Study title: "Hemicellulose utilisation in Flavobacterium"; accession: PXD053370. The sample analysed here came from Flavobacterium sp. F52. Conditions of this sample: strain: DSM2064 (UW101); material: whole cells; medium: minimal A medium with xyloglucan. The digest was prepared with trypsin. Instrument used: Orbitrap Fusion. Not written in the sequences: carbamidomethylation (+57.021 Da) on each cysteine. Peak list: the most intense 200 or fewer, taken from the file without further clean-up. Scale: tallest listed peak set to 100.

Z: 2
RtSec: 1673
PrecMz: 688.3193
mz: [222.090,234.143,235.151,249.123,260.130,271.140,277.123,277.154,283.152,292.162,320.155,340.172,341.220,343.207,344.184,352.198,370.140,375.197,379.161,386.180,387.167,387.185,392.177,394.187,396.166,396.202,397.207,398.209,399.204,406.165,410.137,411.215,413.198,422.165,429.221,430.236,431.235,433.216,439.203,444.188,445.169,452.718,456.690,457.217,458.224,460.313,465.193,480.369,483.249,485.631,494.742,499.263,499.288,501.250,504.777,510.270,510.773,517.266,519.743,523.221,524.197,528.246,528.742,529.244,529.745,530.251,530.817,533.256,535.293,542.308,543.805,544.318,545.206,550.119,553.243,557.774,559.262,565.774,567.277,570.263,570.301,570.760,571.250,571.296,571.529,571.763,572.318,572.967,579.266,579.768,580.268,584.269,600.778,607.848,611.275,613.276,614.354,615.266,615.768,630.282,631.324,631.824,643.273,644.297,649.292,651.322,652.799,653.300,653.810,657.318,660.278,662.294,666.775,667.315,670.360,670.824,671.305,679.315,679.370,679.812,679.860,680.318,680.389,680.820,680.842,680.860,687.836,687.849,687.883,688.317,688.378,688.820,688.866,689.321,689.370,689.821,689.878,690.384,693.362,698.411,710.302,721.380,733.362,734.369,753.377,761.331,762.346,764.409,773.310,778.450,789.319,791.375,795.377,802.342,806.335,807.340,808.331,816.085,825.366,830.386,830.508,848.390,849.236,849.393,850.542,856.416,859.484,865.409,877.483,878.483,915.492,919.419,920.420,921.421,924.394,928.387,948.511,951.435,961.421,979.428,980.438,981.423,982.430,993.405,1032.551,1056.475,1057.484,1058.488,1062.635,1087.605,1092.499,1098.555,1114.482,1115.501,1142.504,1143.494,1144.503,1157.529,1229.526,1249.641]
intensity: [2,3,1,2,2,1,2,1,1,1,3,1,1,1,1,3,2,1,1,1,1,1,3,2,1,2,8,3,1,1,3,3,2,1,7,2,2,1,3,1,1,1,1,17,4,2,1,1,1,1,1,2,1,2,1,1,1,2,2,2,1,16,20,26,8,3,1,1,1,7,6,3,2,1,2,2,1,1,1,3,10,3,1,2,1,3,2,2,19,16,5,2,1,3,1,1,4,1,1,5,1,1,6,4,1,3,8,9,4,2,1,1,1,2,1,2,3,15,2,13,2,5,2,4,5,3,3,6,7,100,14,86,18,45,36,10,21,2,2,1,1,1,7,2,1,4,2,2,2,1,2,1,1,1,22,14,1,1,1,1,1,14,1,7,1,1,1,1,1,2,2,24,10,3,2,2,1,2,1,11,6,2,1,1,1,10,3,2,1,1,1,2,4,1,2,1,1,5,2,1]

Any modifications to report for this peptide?
No modification to report.

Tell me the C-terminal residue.
K, that is, lysine.

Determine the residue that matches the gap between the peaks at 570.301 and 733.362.
The gap comes to 163.061. The residue that fits is tyrosine (Y), residue mass 163.063.

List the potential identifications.
AFTHLYDMYSK
ID confidence: 0.99

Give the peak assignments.
234.143: y2, 397.207: y3, 528.246: y4, 643.273: y5, 806.335: y6, 919.419: y7, 1056.475: y8, 528.742: y8^2, 1157.529: y9, 579.266: y9^2, 652.799: y10^2, 457.217: b4, 570.301: b5, 733.362: b6, 848.390: b7, 979.428: b8, 1229.526: b10, 615.266: b10^2, 570.263: y9-18^2, 439.203: b4-18, 830.386: b7-18, 961.421: b8-18, 292.162: a3, 429.221: a4, 542.308: a5, 951.435: a8, 679.315: precursor-18^2, 688.317: precursor^2, 249.123: FT internal, 277.154: LY internal, 352.198: THL internal, 386.180: FTH internal, 392.177: LYD internal, 410.137: YDM internal, 499.263: FTHL internal, 523.221: LYDM internal, 398.209: y3+i, 458.224: b4+i, 529.244: y8^2+i, 529.745: y8^2+2i, 530.251: y8^2+3i, 570.760: y9-18^2+i, 579.768: y9^2+i, 580.268: y9^2+2i, 615.768: b10^2+i, 653.300: y10^2+i, 679.812: precursor-18^2+i, 680.318: precursor-18^2+2i, 680.820: precursor-18^2+3i, 688.820: precursor^2+i, 689.321: precursor^2+2i, 689.821: precursor^2+3i, 734.369: b6+i, 807.340: y6+i, 849.393: b7+i, 920.420: y7+i, 921.421: y7+2i, 980.438: b8+i, 1057.484: y8+i, 1058.488: y8+2i

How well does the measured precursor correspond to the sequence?
Against the calculated m/z of 688.3212, the error is -2.7 ppm.

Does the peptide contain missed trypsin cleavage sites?
It has none.